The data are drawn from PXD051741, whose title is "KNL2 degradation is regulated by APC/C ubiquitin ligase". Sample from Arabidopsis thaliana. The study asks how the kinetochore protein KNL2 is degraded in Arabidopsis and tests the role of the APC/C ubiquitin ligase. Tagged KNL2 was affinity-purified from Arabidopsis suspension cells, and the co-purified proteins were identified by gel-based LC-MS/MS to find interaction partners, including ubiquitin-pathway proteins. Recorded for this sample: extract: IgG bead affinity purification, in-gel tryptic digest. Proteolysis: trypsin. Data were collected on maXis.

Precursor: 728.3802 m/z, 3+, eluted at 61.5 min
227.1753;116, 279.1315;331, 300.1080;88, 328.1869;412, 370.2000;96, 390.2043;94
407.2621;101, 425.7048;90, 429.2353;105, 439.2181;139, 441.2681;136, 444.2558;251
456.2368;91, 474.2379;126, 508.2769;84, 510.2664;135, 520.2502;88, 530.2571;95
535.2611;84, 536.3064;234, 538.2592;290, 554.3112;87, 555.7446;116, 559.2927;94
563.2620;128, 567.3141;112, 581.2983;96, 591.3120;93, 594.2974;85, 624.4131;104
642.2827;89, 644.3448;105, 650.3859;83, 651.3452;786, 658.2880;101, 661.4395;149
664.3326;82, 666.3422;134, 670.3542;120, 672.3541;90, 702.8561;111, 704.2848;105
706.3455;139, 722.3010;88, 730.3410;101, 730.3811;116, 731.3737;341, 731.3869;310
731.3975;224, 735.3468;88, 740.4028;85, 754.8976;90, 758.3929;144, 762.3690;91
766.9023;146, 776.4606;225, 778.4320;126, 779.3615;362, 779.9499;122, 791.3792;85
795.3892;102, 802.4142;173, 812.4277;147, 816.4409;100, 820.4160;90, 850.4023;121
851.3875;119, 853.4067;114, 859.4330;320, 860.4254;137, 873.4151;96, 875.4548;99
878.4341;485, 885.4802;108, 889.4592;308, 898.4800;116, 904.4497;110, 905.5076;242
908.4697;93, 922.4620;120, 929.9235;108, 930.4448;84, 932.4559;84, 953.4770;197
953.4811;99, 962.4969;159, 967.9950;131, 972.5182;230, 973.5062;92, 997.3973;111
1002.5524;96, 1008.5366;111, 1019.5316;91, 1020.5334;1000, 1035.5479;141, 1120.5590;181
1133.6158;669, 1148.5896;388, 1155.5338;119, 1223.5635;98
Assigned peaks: 651.3452 = b6, 1148.5896 = y9, 538.2592 = b5, 444.2558 = y7-H2O²⁺, 905.5076 = y7, 776.4606 = y6, 661.4395 = y5, 766.9023 = y13²⁺, 758.3929 = y13-NH3²⁺, 1035.5479 = b10, 510.2664 = a5, 666.3422 = y11-NH3²⁺, 922.4620 = b9, 730.3811 = b7-H2O, 904.4497 = b9-H2O, 520.2502 = b5-H2O
Leading candidate: HAESLIPSSLNEEDFLLLR 90%
Modified residues: none
Formula: C97H155N25O32
Mass error: -3.8 ppm
Intensity explained: 21%
Measured neutral mass: 2182.119 Da
Order not shown by the fragments: H1-L5, P7-S9, N11-E12, F15-R19